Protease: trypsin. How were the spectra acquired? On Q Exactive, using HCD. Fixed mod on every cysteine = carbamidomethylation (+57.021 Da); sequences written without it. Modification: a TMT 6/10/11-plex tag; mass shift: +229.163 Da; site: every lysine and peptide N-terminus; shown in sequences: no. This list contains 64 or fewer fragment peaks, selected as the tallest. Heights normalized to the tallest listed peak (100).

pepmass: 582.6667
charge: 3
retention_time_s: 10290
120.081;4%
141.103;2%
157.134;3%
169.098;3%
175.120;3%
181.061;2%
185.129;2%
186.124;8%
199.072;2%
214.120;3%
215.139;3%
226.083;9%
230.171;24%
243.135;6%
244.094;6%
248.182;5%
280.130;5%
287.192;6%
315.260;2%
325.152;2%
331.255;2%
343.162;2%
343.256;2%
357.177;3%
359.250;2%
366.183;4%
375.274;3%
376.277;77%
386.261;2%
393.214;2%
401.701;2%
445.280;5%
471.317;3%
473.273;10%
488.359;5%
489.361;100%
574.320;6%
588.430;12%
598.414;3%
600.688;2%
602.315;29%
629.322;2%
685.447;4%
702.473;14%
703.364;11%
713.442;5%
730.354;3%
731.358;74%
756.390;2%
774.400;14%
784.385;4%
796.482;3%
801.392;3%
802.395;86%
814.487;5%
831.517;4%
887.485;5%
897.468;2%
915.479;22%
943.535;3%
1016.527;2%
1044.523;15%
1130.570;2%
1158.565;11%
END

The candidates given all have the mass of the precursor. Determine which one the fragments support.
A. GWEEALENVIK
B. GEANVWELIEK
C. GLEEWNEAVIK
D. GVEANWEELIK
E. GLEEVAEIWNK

(A)

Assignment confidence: very strong, 99%
Fragment assignments: 489.361 y2 | 802.395 b5 | 376.277 y1 | 731.358 b4 | 602.315 b3 | 230.171 intact tag | 915.479 b6 | 1044.523 b7 | 702.473 y4 | 774.400 a5 | 588.430 y3 | 703.364 a4 | 1158.565 b8 | 473.273 b2 | 226.083 internal EN-H2O | 186.124 internal NV-CO | 287.192 b1 | 574.320 a3 | 243.135 internal LE | 244.094 internal EN | 445.280 a2 | 887.485 a6 | 814.487 y5-NH3 | 784.385 b5-H2O | 685.447 y4-NH3 | 831.517 y5 | 214.120 internal NV | 215.139 internal LE-CO | 357.177 internal LEN | 157.134 internal AL-CO | 1016.527 a7 | 359.250 y1-NH3 | 185.129 internal AL | 897.468 b6-H2O | 1130.570 a8 | 325.152 internal ENV-H2O | 343.162 internal ENV